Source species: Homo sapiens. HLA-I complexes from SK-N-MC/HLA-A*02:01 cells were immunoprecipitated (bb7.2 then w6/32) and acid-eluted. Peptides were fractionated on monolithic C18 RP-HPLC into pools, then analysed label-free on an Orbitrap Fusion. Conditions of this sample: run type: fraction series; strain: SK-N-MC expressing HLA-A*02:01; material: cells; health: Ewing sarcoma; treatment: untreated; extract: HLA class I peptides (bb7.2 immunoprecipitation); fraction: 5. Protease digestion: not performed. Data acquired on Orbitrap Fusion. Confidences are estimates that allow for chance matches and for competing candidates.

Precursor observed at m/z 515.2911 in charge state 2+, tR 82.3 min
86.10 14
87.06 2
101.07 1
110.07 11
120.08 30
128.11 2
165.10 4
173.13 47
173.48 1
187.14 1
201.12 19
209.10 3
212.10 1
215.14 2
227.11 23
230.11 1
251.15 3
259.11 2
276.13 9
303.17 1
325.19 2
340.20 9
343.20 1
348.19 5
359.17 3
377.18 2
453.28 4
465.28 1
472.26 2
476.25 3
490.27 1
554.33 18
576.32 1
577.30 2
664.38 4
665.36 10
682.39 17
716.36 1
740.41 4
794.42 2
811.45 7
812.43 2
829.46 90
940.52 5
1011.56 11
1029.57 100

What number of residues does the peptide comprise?
Length: 9 residues.

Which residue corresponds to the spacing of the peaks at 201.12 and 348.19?
The gap comes to 147.07. The residue that fits is phenylalanine (F), residue mass 147.07.

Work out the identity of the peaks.
y2 at 227.11 | y3 at 340.20 | y4 at 453.28 | y5 at 554.33 | y6 at 682.39 | y7 at 829.46 | b2 at 201.12 | b3 at 348.19 | b4 at 476.25 | b5 at 577.30 | b8 at 940.52 | y2-H2O at 209.10 | y6-H2O at 664.38 | y6-NH3 at 665.36 | y7-H2O at 811.45 | y7-NH3 at 812.43 | a2 at 173.13 | precursor at 1029.57 | int. TI-CO at 187.14 | int. QT-H2O at 212.10 | int. TI at 215.14 | int. QT at 230.11 | int. IH at 251.15 | int. FQ at 276.13 | int. QTI-H2O at 325.19 | int. QTI at 343.20 | int. FQT-H2O at 359.17 | int. FQT at 377.18 | int. TIIH at 465.28 | int. LFQT at 490.27 | imm L/I at 86.10 | imm Q at 101.07 | imm H at 110.07 | imm F at 120.08

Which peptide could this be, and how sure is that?
* SLFQTIIHA, 99%

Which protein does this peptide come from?
Tectonin beta-propeller repeat-containing protein 2 (TECPR2, O15040), residues 1038 to 1046.

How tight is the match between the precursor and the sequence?
Referenced to the computed m/z of 515.2900, the error is +2.1 ppm.

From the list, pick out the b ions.
b2, b3, b4, b5 and b8.

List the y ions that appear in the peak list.
y2, y3, y4, y5, y6 and y7.